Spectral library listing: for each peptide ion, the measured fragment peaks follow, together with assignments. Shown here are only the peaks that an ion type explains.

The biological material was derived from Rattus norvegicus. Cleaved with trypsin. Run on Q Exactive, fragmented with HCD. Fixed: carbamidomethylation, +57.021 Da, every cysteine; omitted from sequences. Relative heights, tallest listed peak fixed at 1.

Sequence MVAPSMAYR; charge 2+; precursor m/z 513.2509
141.102[0.077] = int AP-CO
143.118[0.081] = int VA-CO
157.097[0.054] = int PS-CO
169.098[0.051] = int AP
171.113[0.094] = int VA
175.119[0.232] = y1
185.093[0.073] = int PS
203.121[1.000] = a2
231.116[0.464] = b2
302.154[0.069] = b3
316.131[0.036] = int PSM
362.674[0.111] = y6 2+
387.171[0.031] = int APSM
409.220[0.064] = y3
540.258[0.108] = y4
627.289[0.240] = y5
706.330[0.038] = y6-H2O
707.322[0.029] = y6-NH3
724.343[0.610] = y6
795.381[0.622] = y7
894.442[0.106] = y8
Probability correct: 99%

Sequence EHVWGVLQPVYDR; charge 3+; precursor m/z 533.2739
158.093[0.069] = y1-NH3
159.092[0.068] = imm(W)
175.119[0.351] = y1
249.098[0.071] = b2-H2O
267.110[0.159] = b2
348.164[0.048] = b3-H2O
366.177[0.236] = b3
453.209[0.207] = y3
552.274[0.122] = y4
591.272[0.074] = b5-H2O
609.276[0.247] = b5
649.330[1.000] = y5
680.351[0.091] = a6
708.345[0.424] = b6
760.366[0.124] = y6-NH3
777.387[0.047] = y6
821.424[0.069] = b7
Probability correct: 99%

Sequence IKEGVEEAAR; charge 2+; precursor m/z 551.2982
175.119[0.268] = y1
225.159[0.049] = b2-NH3
242.186[0.118] = b2
286.139[0.108] = int EGV
371.230[0.086] = b3
446.232[0.069] = y4
494.752[0.074] = y9 2+
575.280[0.134] = y5
731.372[0.399] = y7
842.397[0.072] = y8-H2O
860.409[1.000] = y8
988.490[0.087] = y9
Probability correct: 99%